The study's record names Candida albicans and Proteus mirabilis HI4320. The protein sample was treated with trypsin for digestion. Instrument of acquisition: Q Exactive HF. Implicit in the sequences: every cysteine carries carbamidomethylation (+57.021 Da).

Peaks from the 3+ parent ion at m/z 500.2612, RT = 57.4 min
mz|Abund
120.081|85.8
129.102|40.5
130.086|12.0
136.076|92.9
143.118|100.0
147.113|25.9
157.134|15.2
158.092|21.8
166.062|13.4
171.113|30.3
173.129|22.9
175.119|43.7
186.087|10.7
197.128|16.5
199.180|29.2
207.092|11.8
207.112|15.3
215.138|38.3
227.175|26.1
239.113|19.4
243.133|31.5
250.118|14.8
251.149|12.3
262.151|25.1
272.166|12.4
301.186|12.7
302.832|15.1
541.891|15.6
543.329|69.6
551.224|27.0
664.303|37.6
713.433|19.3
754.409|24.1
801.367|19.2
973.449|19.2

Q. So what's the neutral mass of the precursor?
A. First m/z − 1.00728, then × 3: 1497.762 Da.

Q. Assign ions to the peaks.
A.
175.119 y1+
262.151 y2+
551.224 y4+
664.303 y5+
801.367 y6+
973.449 y8+
171.113 b2+
158.092 y1-NH3+
143.118 a2+

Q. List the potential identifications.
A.
1. AVELLATHLCESR (confidence 0.99)

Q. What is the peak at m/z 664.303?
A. Ion: y5+. m/z: 664.303. Corresponds to the last 5 residues (LCESR), charge 1+.

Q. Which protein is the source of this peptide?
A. GntR-family transcriptional regulator (PMI0404, B4EUY5, Proteus mirabilis), residues 182 to 194.

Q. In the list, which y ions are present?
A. y1, y2, y4, y5, y6 and y8.